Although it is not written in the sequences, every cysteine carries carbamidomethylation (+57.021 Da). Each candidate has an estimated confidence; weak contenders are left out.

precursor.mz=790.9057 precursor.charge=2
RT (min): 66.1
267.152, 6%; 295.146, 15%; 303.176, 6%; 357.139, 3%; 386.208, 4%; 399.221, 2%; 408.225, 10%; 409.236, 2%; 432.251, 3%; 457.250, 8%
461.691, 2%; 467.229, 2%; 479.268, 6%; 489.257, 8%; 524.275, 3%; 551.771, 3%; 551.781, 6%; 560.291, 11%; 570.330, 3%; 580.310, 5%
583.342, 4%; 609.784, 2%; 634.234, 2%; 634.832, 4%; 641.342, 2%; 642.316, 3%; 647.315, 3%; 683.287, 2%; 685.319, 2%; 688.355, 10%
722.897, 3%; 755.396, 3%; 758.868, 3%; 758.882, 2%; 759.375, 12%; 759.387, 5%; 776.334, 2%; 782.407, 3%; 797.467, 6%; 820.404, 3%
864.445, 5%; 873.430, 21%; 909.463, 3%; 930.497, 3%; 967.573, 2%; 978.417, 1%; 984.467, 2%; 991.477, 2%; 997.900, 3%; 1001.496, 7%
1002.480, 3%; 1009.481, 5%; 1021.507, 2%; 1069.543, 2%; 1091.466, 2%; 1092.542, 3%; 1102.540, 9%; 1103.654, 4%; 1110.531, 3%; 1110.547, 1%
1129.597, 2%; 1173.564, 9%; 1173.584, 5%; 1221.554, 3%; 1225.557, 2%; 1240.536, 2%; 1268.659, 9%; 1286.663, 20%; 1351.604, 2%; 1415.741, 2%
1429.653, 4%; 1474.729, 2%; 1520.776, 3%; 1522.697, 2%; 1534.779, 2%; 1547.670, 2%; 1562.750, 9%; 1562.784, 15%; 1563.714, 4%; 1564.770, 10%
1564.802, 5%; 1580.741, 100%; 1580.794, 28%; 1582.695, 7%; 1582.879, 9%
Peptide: FFIATQNAQAWQR
Probability correct: 99%
Formula: C73H105N21O19
Matched intensity: 38%
Bonds covered: 10 of 12
Source protein: Tail fiber protein (A0A6M4B7C7)
Observed mass: 1579.797 Da
Specificity: one end was not made by the enzyme
Order not shown by the fragments: Q12-R13
Peak identities:
y2	303.18
y3	489.26
y4	560.29
y5	688.36
y6	759.39
y7	873.43
y8	1001.50
y9	1102.54
y9^2+	551.77
y10	1173.58
y11	1286.66
b2	295.15
b3	408.23
b4	479.27
b5	580.31
b9	1021.51
b10	1092.54
y8-NH3	984.47
y11-H2O	1268.66
y11-H2O^2+	634.83
y12-H2O	1415.74
a2	267.15
precursor	1580.79

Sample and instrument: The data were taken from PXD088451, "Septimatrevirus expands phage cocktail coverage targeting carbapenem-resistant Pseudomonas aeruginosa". The proteins underwent trypsin digestion. Spectra from timsTOF HT.